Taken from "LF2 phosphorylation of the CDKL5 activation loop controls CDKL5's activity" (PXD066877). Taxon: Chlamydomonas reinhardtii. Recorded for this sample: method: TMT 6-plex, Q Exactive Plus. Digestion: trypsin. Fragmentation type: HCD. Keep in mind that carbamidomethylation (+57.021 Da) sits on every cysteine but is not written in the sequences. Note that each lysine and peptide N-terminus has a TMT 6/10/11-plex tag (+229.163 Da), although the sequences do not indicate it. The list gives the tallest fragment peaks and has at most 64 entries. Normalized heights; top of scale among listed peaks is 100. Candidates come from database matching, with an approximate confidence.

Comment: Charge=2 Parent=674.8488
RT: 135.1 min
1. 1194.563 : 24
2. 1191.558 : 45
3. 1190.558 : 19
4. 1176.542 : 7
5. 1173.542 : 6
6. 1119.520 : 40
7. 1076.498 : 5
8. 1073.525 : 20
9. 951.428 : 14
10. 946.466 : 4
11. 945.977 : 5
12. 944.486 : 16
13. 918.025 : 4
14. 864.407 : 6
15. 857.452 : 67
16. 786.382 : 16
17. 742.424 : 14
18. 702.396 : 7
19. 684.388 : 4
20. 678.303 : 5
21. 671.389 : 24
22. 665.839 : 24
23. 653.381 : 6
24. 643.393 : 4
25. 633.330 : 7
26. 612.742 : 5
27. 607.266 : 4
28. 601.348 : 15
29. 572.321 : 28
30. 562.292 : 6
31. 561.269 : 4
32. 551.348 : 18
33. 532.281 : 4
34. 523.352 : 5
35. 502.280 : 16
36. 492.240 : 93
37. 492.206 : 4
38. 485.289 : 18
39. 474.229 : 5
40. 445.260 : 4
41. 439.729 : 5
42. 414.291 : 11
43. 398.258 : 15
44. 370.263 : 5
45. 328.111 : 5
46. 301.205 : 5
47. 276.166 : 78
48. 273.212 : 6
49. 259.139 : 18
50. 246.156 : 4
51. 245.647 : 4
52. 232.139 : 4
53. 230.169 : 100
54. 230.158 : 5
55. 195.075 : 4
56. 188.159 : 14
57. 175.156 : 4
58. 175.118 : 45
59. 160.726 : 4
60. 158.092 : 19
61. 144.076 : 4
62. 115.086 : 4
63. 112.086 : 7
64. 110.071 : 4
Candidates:
#1 PASSVADSETR (0.99)
Calculated monoisotopic mass: 1347.6833 Da
Precursor mass error: -0.2 ppm
Intensity explained: 64%
Cleavages seen: 9 of 10
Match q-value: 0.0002
Organism: Chlamydomonas reinhardtii
Residues whose order the peaks leave open: P1-A2
Marked peaks:
imm(R-NH3) 112.086
y1-NH3+ 158.092
y1+ 175.118
tag ion 230.169
y2-NH3+ 259.139
y2+ 276.166
a2+ 370.263
b2+ 398.258
y4-H2O+ 474.229
b3+ 485.289
y4+ 492.240
b4+ 572.321
y5+ 607.266
a5+ 643.393
b5-H2O+ 653.381
p-H2O++ 665.839
b5+ 671.389
y6+ 678.303
b6+ 742.424
b7+ 857.452
y8+ 864.407
b8+ 944.486
y9+ 951.428
b9+ 1073.525